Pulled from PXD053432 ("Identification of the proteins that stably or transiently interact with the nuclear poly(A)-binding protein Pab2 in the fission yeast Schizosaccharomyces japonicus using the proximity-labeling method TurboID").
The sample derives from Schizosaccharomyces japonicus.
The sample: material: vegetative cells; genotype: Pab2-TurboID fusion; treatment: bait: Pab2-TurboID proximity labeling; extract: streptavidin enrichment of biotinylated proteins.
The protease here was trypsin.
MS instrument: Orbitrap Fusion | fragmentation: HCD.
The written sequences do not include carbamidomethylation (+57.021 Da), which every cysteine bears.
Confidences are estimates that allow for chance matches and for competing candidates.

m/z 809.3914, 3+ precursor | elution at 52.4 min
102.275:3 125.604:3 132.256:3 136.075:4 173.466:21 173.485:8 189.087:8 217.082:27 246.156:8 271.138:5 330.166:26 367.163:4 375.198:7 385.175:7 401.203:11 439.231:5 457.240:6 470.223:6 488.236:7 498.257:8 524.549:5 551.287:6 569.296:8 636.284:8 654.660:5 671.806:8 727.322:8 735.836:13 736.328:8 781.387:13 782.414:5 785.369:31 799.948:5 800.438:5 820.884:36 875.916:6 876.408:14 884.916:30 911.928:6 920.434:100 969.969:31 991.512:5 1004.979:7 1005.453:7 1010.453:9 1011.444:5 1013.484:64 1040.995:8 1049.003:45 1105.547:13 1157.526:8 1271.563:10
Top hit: SELASVAQAVQANFNDKYDEAR - 99%
Mods: none | Formula: C103H160N30O38 | Share of listed intensity explained: 81% | Cleavages seen: 16 of 21 | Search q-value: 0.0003 | Neutral mass: 2425.152 Da | Residues whose order the peaks leave open: S1-E2, N15-D16, K17-D19, A21-R22
Identified fragments:
246.156	y(2)
375.198	y(3)
781.387	y(6)
1010.453	y(8)
1157.526	y(9)
1271.563	y(10)
636.284	y(10)++
671.806	y(11)++
735.836	y(12)++
785.369	y(13)++
820.884	y(14)++
884.916	y(15)++
920.434	y(16)++
969.969	y(17)++
1013.484	y(18)++
1049.003	y(19)++
1105.547	y(20)++
217.082	b(2)
330.166	b(3)
401.203	b(4)
488.236	b(5)
727.322	y(12)-NH3++
875.916	y(15)-H2O++
876.408	y(15)-NH3++
911.928	y(16)-NH3++
1004.979	y(18)-NH3++
470.223	b(5)-H2O
569.296	b(6)-H2O
189.087	a(2)
271.138	int(AQA)
136.075	imm Y